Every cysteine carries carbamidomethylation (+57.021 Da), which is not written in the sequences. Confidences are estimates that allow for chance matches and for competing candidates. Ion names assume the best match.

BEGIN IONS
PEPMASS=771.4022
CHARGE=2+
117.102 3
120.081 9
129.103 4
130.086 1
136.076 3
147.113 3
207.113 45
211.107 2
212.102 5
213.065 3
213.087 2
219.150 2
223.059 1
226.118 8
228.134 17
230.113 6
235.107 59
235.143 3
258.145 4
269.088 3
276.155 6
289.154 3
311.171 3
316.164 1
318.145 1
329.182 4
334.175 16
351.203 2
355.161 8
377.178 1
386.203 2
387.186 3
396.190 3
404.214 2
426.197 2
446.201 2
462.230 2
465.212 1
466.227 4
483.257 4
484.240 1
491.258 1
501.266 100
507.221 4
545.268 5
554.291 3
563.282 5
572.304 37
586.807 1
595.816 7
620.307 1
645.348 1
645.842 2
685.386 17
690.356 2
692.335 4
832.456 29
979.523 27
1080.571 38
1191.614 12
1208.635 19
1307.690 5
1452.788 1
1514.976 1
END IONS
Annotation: 147.113 (y1 +K) | 276.155 (y2 +E) | 404.214 (y3 +Q) | 501.266 (y4 +P) | 572.304 (y5 +A) | 685.386 (y6 +L) | 832.456 (y7 +F) | 979.523 (y8 +F) | 1080.571 (y9 +T) | 1208.635 (y10 +Q) | 1307.690 (y11 +V) | 235.107 (b2 +SF) | 334.175 (b3 +V) | 462.230 (b4 +Q) | 563.282 (b5 +T) | 129.103 (y1-H2O) | 130.086 (y1-NH3) | 258.145 (y2-H2O) | 386.203 (y3-H2O) | 387.186 (y3-NH3) | 483.257 (y4-H2O) | 484.240 (y4-NH3) | 554.291 (y5-H2O) | 1191.614 (y10-NH3) | 595.816 (y10-H2O++) | 645.348 (y11-H2O++) | 645.842 (y11-NH3++) | 316.164 (b3-H2O) | 545.268 (b5-H2O) | 692.335 (b6-H2O) | 207.113 (a2) | 212.102 (QT-H2O internal) | 226.118 (PQ internal) | 228.134 (VQ internal) | 230.113 (QT internal) | 311.171 (VQT-H2O internal) | 329.182 (VQT internal) | 355.161 (PQE internal) | 396.190 (TFF internal) | 426.197 (APQE internal) | 120.081 (Imm-F)
Best match: SFVQTFFLAPQEK
Estimated probability: 0.99
Not ruled out: nothing close
Molecular formula: C74H108N16O20; Calculated monoisotopic mass: 1540.7926 Da; Error: -1.8 ppm; Matched intensity: 92%; Observed mass: 1540.790 Da; Residues whose order the peaks leave open: S1-F2

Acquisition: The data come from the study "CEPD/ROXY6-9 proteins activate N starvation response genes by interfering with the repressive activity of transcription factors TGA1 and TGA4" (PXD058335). The sample analysed here came from Arabidopsis thaliana. Recorded for this sample: strain: Col-0; material: root; treatment: biotin 150 µM, 1 h; extract: streptavidin pull-down of biotinylated proteins. Protease: trypsin. Data were collected on Q Exactive HF. Charge deconvolution was applied to those fragments whose charge was readable.